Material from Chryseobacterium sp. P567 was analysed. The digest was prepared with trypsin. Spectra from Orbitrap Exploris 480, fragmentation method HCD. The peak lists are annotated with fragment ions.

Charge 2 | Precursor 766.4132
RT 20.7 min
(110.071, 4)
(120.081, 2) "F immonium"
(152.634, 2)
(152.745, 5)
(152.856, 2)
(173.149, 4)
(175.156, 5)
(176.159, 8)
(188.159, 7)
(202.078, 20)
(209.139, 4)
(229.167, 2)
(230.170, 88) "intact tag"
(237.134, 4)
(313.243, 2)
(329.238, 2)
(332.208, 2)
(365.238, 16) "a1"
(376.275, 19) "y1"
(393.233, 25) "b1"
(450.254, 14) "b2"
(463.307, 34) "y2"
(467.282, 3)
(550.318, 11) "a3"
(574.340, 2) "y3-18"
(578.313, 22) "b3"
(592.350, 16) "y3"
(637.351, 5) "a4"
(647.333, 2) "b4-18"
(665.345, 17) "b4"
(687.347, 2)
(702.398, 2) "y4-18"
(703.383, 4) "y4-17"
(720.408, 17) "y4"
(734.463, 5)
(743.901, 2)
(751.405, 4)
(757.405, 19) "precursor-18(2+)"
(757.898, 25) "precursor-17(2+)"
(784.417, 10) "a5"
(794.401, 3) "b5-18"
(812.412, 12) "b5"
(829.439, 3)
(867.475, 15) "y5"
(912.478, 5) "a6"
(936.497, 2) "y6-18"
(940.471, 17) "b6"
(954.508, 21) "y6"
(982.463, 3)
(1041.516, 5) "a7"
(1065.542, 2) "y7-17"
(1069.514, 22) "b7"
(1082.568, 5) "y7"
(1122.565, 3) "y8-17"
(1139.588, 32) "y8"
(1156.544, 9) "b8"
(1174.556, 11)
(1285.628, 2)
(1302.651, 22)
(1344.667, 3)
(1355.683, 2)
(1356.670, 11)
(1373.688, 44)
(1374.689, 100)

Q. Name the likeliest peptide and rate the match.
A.
1. [TMT6plex]-YGQSFQESK[TMT6plex], high

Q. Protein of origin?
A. DNA polymerase III subunit alpha (AOB46_04685, A0A0N0IXE4, Chryseobacterium indologenes), residues 1215 to 1223; number of other genes with the same peptide: 4.

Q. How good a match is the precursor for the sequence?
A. Compared with the calculated m/z (766.4115), the error amounts to +2.2 ppm.